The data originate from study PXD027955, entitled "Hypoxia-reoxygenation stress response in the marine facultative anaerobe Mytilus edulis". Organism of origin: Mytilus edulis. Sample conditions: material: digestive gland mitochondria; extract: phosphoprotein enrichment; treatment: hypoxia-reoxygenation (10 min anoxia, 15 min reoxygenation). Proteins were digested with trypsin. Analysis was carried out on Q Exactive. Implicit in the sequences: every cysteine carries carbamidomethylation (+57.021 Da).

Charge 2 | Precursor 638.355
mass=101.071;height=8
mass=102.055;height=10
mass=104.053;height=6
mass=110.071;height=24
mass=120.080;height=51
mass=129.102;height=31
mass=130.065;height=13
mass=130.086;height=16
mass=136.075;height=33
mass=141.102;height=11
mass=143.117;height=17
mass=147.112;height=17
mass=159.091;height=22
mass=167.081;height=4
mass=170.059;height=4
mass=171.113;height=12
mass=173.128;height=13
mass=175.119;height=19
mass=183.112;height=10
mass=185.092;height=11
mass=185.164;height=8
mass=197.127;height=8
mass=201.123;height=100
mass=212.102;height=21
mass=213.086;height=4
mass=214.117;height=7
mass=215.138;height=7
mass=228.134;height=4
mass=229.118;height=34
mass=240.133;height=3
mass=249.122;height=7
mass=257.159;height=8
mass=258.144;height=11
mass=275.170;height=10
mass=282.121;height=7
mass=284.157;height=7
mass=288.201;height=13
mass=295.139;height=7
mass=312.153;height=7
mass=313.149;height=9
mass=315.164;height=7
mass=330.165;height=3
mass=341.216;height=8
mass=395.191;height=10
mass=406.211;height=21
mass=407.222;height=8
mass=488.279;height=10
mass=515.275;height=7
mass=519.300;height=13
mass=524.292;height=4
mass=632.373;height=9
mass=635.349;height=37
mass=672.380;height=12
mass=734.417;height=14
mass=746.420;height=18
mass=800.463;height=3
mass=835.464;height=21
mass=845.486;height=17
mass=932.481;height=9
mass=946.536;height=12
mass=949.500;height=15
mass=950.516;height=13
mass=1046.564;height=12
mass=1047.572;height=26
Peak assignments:
* 147.112 = y1
* 275.170 = y2
* 406.211 = y3
* 519.300 = y4
* 632.373 = y5
* 746.420 = y6
* 845.486 = y7
* 946.536 = y8
* 524.292 = y9 2+
* 229.118 = b2
* 330.165 = b3
* 129.102 = y1-H2O
* 130.086 = y1-NH3
* 257.159 = y2-H2O
* 258.144 = y2-NH3
* 312.153 = b3-H2O
* 201.123 = a2
* 315.164 = TVN internal
* 341.216 = NLL internal
* 101.071 = imm Q
* 104.053 = imm M
Proposed peptide: DLTTVNLLMQK
Confidence: 99%
Modified residues: none
Calculated monoisotopic mass: 1274.6904 Da
Cleavages seen: 9 of 10
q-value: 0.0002
Species: Mytilus edulis
Neutral mass: 1274.695 Da
Order not fixed by the main ion series: D1-L2